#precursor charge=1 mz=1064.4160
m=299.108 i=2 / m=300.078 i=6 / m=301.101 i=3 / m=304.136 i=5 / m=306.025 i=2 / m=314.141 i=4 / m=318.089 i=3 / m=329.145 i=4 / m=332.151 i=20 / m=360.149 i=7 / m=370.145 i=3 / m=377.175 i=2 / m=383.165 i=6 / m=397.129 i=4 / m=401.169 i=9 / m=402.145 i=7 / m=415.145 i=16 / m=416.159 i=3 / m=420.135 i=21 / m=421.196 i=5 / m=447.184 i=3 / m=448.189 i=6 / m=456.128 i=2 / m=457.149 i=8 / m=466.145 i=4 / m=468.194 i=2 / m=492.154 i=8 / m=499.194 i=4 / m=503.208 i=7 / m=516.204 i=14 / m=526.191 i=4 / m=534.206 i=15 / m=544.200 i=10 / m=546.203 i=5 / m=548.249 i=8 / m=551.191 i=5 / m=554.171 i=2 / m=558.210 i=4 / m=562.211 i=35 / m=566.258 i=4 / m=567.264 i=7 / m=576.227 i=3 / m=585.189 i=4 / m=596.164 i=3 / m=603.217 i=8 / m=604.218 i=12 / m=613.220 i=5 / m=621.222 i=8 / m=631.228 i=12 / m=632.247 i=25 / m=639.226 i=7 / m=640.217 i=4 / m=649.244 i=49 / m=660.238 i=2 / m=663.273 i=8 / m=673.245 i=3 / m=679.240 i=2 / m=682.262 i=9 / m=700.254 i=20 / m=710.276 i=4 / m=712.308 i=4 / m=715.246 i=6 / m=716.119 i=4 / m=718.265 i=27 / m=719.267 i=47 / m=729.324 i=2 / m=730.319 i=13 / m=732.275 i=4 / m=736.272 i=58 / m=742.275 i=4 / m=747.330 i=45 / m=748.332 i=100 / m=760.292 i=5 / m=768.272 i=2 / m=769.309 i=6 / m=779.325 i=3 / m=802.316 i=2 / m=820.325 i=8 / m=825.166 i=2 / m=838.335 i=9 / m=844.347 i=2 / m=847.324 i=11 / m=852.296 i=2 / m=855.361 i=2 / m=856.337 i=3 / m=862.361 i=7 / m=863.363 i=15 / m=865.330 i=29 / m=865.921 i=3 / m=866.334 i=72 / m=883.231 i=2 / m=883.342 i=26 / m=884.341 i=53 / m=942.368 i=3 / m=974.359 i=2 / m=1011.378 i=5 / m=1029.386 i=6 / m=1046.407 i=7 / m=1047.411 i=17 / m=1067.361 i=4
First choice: DSDPFSSFY
Certainty: confident
Mods: none
Error: -4.4 ppm
Intensity explained: 32%
Bond coverage: 7 of 8
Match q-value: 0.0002
Species: Homo sapiens
Precursor neutral mass: 1063.409 Da
Peak labels:
- 318.09: b3
- 329.15: y2
- 360.15: DPF internal
- 397.13: b4-H2O
- 415.15: b4
- 447.18: SDPF internal
- 503.21: y4
- 544.20: b5-H2O
- 562.21: b5
- 566.26: PFSSF internal
- 631.23: b6-H2O
- 649.24: b6
- 718.27: b7-H2O
- 729.32: y6-H2O
- 736.27: b7
- 747.33: y6
- 844.35: y7-H2O
- 862.36: y7
- 865.33: b8-H2O
- 883.34: b8
- 1046.41: precursor-H2O

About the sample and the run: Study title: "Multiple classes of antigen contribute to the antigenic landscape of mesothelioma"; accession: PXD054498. Sample from Homo sapiens. Digestion: none; peptides measured without protease treatment. Data acquired on Bruker Daltonics timsTOF series.